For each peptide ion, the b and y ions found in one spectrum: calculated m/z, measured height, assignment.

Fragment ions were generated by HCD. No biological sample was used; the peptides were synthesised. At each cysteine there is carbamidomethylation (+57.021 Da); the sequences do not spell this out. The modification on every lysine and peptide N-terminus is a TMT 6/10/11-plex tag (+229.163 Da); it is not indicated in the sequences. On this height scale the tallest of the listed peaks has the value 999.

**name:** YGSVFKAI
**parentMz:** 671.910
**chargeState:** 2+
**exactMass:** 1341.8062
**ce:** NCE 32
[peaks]
    393.234   599 "b1"
    450.255   190 "b2"
    537.287   270 "b3"
    560.397   290 "y3"
    570.845   929 "b6^2"
    606.363   999 "b7^2"
    636.355   350 "b4"
    707.465   390 "y4"
    783.424   190 "b5"
    806.534   150 "y5"
    893.566   110 "y6"
    950.587   480 "y7"

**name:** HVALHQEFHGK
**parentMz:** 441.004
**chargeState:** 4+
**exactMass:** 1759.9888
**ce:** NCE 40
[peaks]
    184.118   80 "b1^2"
    233.652   70 "b2^2"
    269.171   60 "b3^2"
    285.682   260 "y3^2"
    359.216   30 "y4^2"
    367.229   919 "b1"
    371.200   40 "y7^3"
    376.276   160 "y1"
    394.242   90 "b5^2"
    433.297   999 "y2"
    458.272   100 "b6^2"
    466.298   400 "b2"
    487.766   20 "y6^2"
    522.793   70 "b7^2"
    537.335   539 "b3"
    556.296   40 "y7^2"
    570.356   230 "y3"
    650.419   330 "b4"
    717.424   110 "y4"
    787.478   50 "b5"
    846.467   80 "y5"
    974.526   30 "y6"

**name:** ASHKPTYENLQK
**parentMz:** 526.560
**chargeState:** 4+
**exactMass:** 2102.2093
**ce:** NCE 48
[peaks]
    263.153   170 "b3^2"
    294.857   90 "b4^3"
    301.207   180 "b1"
    327.208   30 "b5^3"
    360.890   40 "b6^3"
    376.276   679 "y1"
    388.239   320 "b2"
    441.782   999 "b4^2"
    490.308   30 "b5^2"
    504.334   400 "y2"
    525.298   190 "b3"
    540.832   110 "b6^2"
    617.418   70 "y3"
    622.364   40 "b7^2"
    686.885   30 "b8^2"
    731.461   30 "y4"
    743.906   30 "b9^2"
    860.504   10 "y5"

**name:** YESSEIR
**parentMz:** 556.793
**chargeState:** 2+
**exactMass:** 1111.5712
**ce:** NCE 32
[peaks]
    175.119   390 "y1"
    288.203   999 "y2"
    393.234   60 "b1"
    522.276   100 "b2"
    591.310   80 "y5"
    609.308   50 "b3"
    696.340   130 "b4"
    825.383   909 "b5"
    938.467   140 "b6"

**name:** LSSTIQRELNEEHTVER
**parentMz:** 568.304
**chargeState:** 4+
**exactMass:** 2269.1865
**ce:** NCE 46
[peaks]
    175.119   999 "y1"
    304.162   130 "y2"
    321.172   40 "y5^2"
    343.254   450 "b1"
    403.230   230 "y3"
    430.286   320 "b2"
    504.278   539 "y4"
    508.309   160 "b7^2"
    517.318   360 "b3"
    572.830   110 "b8^2"
    618.366   490 "b4"
    623.329   80 "b14^3"
    641.337   190 "y5"
    686.393   90 "b10^2"
    731.450   210 "b5"
    750.915   40 "b11^2"
    770.379   60 "y6"
    859.509   100 "b6"
    899.422   20 "y7"

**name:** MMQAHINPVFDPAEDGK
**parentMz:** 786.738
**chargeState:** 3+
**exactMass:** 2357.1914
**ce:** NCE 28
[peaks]
    376.276   40 "y1"
    414.707   519 "b5^2"
    423.232   170 "y6^2"
    433.297   230 "y2"
    471.249   200 "b6^2"
    480.745   20 "y7^2"
    492.251   10 "b2"
    528.270   999 "b7^2"
    548.324   120 "y3"
    554.280   20 "y8^2"
    576.796   260 "b8^2"
    603.814   20 "y9^2"
    620.310   40 "b3"
    626.331   420 "b9^2"
    652.340   190 "y10^2"
    677.367   100 "y4"
    691.347   180 "b4"
    699.865   160 "b10^2"
    709.362   60 "y11^2"
    748.404   80 "y5"
    757.378   649 "b11^2"
    805.905   10 "b12^2"
    828.406   180 "b5"
    841.423   40 "b13^2"
    845.457   829 "y6"
    905.945   30 "b14^2"
    941.490   150 "b6"
    960.484   230 "y7"
    963.458   30 "b15^2"
    1055.533   160 "b7"
    1107.552   270 "y8"
    1206.620   30 "y9"
    1251.654   10 "b9"
    1303.673   170 "y10"
    1398.722   10 "b10"
    1417.716   60 "y11"
    1513.749   30 "b11"

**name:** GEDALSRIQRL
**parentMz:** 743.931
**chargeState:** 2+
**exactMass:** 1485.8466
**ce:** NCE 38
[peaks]
    287.192   48 "b1"
    288.203   48 "y2"
    416.234   143 "b2"
    443.285   12 "y7^2"
    478.804   357 "y8^2"
    479.761   83 "b7^2"
    529.346   71 "y4"
    531.261   690 "b3"
    536.317   95 "y9^2"
    600.333   95 "b9^2"
    600.838   48 "y10^2"
    602.298   107 "b4"
    678.383   999 "b10^2"
    685.447   24 "y5"
    715.382   131 "b5"
    802.414   36 "b6"
    885.563   12 "y7"
    956.600   190 "y8"
    958.516   24 "b7"
    1071.600   36 "b8"
    1199.658   59 "b9"
    1200.670   48 "y10"

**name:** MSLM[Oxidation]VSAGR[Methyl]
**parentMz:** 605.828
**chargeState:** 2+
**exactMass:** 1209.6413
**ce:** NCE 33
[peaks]
    189.135   999 "y1"
    317.193   180 "y3"
    361.211   839 "b1"
    404.225   290 "y4"
    448.243   549 "b2"
    503.294   200 "y5"
    561.327   519 "b3"
    650.329   110 "y6"
    708.362   360 "b4"
    763.413   160 "y7"
    807.431   210 "b5"
    850.445   360 "y8"
    894.463   160 "b6"
    965.500   120 "b7"
    1022.521   330 "b8"